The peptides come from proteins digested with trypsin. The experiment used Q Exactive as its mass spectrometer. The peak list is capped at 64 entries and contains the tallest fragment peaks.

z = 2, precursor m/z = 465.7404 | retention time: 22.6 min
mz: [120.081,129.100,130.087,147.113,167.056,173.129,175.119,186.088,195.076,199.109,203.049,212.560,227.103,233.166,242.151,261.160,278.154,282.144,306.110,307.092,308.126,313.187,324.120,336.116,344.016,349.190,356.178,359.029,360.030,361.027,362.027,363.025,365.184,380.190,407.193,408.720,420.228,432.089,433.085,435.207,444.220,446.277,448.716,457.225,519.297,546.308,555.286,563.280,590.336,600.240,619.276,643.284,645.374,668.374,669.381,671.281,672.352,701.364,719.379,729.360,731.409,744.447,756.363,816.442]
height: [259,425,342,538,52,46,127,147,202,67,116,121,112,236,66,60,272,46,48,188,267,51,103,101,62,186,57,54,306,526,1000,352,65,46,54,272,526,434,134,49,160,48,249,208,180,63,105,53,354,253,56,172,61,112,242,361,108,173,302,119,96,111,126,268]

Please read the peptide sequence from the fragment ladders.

Taking the precursor at m/z 465.7404 with its charge of 2+, we get a neutral mass of 929.466 Da.

From a start of water plus a proton (19.018), the y ions read from the C-terminal end:
y1 147.113: +128.095 = K
y2 278.154: +131.041 = M
y3 349.190: +71.036 = A
y4 420.228: +71.038 = A
y5 519.297: +99.069 = V
y6 590.336: +71.039 = A
y7 719.379: +129.043 = E
y8 816.442: +97.063 = P
Whole peptide (MH+) minus the last y ion: 114.03 = N

Sequence matched: NPEAVAAMK (theoretical mass 929.464 Da).

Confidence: confident
Assigned peaks: y1-NH3+ (130.09); y1+ (147.11); b2-NH3+ (195.08); internal-AVA (242.15); y2+ (278.15); internal-AVAA (313.19); b3-NH3+ (324.12); y3+ (349.19); y8++ (408.72); y4+ (420.23); parent-NH3++ (457.23); y5+ (519.30); y6+ (590.34); y7-H2O+ (701.36); y7+ (719.38); y8+ (816.44)